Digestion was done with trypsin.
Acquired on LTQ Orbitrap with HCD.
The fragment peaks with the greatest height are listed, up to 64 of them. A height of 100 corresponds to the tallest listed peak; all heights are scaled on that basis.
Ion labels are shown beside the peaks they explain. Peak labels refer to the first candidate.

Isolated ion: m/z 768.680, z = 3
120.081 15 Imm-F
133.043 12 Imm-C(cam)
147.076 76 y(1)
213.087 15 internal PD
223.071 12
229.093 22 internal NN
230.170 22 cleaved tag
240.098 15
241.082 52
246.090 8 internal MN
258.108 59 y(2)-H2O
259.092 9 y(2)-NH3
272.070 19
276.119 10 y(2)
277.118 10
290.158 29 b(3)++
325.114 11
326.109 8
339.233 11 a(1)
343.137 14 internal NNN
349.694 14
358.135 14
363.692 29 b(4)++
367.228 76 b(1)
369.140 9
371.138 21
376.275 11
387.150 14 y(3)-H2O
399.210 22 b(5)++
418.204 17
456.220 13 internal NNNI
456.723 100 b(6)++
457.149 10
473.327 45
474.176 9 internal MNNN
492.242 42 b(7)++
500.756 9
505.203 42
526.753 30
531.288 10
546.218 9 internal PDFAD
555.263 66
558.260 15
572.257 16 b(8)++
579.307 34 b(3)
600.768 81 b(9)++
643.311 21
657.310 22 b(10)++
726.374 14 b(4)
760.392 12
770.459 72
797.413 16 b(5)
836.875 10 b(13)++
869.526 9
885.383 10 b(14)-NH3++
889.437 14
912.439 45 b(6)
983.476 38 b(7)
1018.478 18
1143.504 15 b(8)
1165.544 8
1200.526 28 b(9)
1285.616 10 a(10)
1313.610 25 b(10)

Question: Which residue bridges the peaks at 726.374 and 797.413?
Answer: The distance between the peaks is 71.039, which fits the residue mass of alanine (A), 71.037.

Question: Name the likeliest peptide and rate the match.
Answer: [TMT6plex]-HPDFADAC[Carbamidomethyl]GLMNNNIEEQ
Certainty: 99%

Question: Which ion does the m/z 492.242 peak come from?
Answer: The signal at m/z 492.242 is annotated b(7)++: the first 7 residues (HPDFADA), charge 2+.